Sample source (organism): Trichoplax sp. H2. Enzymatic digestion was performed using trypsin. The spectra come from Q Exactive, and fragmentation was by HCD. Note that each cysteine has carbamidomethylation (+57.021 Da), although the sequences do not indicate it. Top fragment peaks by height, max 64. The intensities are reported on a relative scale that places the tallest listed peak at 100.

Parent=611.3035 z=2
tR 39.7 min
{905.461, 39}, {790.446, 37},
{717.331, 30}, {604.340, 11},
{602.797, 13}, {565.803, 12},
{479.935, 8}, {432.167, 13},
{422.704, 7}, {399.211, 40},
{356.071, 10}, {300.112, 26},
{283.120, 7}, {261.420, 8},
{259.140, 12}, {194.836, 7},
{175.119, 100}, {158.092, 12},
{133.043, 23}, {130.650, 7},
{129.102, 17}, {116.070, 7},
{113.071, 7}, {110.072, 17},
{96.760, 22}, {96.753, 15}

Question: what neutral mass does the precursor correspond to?
M = (m/z − 1.00728) × 2 = 1220.592 Da.

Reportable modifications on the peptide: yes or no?
No modifications to list.

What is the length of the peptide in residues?
It contains 10 residues.

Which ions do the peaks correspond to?
| m/z | ion |
|---|---|
| 133.043 | a1 |
| 158.092 | y1-NH3 |
| 175.119 | y1 |
| 259.140 | y2-NH3 |
| 300.112 | b2-NH3 |
| 432.167 | b3 |
| 602.797 | parent-NH3++ |
| 604.340 | y5 |
| 717.331 | b6 |
| 790.446 | y7 |
| 905.461 | y8 |

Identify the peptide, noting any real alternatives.
CRDSVVQTTR 0.99